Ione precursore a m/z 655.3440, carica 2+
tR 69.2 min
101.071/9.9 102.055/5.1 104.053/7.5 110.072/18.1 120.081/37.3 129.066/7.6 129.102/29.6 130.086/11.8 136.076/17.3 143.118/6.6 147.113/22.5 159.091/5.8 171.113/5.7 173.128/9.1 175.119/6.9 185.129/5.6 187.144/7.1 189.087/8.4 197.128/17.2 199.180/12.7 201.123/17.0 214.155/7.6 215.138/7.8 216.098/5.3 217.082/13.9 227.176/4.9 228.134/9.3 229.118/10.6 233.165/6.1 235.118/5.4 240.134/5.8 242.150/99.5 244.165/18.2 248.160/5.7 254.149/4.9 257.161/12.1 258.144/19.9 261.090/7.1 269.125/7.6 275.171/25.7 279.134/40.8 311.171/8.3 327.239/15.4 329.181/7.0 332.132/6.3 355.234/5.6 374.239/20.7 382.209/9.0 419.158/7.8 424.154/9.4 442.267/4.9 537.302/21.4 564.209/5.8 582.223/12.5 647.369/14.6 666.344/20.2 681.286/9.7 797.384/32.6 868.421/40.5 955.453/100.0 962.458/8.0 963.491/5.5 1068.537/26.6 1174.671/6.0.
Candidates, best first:
#1 AGLLSAMEYVQK: 99%
Mods: none
Intensity explained: 66%
Source protein: Signal transducer and activator of transcription 3 (STAT3, P40763)
Organism: Homo sapiens
Identified fragments: 147.113: y(1), 275.171: y(2), 374.239: y(3), 537.302: y(4), 666.344: y(5), 797.384: y(6), 868.421: y(7), 955.453: y(8), 1068.537: y(9), 129.066: b(2), 242.150: b(3), 355.234: b(4), 442.267: b(5), 129.102: y(1)-H2O, 130.086: y(1)-NH3, 257.161: y(2)-H2O, 258.144: y(2)-NH3, 101.071: a(2), 214.155: a(3), 327.239: a(4), 143.118: int. GL-CO, 171.113: int. GL, 173.128: int. LS-CO, 199.180: int. LL-CO, 201.123: int. LS, 227.176: int. LL, 228.134: int. VQ, 261.090: int. ME, 419.158: int. SAME, 424.154: int. MEY, 102.055: imm E, 104.053: imm M, 136.076: imm Y

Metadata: Sample from Homo sapiens. Recorded for this sample: material: lung tissue; clinical group: lung adenocarcinoma tumor; method: nanoLC-MS/MS, Q Exactive Plus, data-dependent, label-free. Precursor fragmentation: HCD.